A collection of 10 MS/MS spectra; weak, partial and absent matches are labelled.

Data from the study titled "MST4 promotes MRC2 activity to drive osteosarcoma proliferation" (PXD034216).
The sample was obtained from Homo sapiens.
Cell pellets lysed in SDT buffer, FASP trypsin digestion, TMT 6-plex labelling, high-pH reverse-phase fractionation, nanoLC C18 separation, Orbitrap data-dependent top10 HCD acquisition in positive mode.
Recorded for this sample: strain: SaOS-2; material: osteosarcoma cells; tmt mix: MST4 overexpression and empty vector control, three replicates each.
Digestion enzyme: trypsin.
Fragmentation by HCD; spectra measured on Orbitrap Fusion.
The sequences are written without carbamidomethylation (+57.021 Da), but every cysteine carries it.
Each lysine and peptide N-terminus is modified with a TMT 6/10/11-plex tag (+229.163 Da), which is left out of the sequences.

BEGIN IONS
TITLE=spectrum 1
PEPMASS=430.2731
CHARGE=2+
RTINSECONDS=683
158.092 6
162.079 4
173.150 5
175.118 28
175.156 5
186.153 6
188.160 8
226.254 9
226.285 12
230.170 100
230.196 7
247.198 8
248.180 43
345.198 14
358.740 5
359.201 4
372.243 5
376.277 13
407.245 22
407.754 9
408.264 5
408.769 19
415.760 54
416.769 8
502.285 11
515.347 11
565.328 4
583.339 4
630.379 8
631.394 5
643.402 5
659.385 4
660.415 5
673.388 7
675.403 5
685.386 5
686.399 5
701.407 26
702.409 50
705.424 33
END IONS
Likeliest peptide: none found

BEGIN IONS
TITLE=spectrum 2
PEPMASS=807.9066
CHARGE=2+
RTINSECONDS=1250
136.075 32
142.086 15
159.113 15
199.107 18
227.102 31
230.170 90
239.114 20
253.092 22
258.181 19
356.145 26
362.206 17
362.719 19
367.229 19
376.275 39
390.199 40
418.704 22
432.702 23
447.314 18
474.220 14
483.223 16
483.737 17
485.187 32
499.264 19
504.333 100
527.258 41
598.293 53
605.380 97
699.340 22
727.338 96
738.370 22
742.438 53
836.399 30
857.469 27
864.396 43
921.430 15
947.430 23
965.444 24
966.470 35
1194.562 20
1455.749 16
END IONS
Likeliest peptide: unidentified

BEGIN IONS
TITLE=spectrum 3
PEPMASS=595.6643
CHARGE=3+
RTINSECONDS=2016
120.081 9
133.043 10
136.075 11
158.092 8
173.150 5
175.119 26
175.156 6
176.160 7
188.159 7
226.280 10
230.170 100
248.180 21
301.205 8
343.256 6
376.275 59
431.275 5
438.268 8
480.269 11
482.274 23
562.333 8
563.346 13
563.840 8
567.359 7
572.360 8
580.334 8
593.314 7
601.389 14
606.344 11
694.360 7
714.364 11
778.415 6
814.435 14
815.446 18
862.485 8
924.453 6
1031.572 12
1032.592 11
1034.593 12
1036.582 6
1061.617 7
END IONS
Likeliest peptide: unknown

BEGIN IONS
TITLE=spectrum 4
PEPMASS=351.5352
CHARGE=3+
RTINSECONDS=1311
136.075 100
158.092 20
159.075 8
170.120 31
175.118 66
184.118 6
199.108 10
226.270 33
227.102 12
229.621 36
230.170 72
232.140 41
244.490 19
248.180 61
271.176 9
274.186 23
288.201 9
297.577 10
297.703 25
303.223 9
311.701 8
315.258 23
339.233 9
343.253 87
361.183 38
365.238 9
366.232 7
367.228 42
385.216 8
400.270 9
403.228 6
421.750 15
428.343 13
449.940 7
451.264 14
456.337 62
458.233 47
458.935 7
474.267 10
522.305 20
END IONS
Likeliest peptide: no confident match

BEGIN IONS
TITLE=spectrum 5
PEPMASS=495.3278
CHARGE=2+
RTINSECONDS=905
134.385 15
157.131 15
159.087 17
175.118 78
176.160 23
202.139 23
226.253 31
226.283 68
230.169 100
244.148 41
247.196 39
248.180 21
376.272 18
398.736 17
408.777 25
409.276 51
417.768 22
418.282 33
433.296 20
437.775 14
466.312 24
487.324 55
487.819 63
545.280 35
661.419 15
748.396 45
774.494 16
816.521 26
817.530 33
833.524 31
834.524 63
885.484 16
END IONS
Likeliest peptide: not identified

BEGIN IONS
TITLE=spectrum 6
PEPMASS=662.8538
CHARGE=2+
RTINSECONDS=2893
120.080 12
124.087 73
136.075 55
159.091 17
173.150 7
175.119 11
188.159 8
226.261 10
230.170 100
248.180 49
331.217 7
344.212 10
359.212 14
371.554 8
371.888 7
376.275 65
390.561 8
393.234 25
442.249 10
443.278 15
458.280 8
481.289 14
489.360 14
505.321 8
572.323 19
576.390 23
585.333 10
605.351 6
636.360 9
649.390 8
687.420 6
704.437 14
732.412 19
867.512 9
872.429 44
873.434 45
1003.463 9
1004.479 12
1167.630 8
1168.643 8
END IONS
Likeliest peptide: no confident match

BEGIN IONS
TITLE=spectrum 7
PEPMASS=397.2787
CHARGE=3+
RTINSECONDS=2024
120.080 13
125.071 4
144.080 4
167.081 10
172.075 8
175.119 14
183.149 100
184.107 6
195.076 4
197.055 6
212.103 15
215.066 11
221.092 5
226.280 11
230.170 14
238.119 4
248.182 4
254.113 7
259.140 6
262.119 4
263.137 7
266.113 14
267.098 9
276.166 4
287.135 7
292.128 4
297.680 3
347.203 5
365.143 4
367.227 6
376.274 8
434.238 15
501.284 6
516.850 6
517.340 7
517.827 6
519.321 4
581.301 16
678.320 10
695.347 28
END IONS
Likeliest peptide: unidentified

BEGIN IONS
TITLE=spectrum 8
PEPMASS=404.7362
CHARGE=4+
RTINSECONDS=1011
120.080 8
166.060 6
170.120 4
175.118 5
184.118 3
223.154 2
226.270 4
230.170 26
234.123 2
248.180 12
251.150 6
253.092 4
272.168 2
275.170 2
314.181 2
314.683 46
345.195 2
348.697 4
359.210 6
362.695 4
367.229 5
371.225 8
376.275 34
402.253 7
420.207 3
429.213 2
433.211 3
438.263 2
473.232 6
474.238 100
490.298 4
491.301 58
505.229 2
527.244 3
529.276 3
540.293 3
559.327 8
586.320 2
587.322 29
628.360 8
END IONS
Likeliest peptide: none found

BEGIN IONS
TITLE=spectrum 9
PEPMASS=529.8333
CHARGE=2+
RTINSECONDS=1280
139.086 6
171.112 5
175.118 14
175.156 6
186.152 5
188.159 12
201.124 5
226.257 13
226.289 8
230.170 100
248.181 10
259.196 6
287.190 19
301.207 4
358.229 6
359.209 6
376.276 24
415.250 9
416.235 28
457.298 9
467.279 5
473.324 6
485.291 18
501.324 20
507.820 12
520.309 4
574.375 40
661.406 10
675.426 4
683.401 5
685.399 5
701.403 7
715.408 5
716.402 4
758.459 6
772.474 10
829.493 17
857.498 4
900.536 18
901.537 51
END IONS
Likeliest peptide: no reliable match

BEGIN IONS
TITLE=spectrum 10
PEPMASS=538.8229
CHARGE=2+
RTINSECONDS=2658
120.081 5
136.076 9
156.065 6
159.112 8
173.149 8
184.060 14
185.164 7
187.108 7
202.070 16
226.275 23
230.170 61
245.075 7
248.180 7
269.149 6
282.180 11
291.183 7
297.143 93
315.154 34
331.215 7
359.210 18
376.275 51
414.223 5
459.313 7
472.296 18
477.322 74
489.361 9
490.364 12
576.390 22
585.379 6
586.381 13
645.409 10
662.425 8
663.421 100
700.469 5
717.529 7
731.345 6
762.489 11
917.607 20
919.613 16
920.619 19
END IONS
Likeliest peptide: not identified